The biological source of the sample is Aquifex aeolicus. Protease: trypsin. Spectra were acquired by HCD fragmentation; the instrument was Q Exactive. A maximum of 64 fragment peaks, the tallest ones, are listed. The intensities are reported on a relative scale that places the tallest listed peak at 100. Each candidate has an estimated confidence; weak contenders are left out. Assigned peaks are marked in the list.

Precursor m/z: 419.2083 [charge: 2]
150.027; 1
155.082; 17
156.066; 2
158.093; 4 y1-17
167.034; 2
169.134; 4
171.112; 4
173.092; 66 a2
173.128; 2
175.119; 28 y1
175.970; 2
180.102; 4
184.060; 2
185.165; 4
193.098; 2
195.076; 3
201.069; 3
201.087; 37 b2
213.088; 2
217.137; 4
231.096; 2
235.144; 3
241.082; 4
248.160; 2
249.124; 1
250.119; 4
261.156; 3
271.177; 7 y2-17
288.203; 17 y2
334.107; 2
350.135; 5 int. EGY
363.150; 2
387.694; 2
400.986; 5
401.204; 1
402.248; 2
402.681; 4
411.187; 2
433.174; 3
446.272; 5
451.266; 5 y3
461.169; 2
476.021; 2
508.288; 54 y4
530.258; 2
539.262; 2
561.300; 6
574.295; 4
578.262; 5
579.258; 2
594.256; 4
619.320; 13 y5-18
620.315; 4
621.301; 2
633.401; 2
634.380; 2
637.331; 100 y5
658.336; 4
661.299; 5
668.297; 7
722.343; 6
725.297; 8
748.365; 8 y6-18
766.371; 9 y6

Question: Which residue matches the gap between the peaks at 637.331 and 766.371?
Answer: Observed difference: 129.040. Matching residue: glutamate (E). Residue mass: 129.043.

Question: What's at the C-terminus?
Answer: Arginine (R)

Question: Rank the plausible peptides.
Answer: {"AEEGYIR": "99%"}

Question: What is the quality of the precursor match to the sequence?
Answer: With a calculated m/z of 419.2087, the error comes to -0.9 ppm.

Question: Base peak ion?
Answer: Peak m/z 637.331 -> y5: the last 5 residues (EGYIR), charge 1+.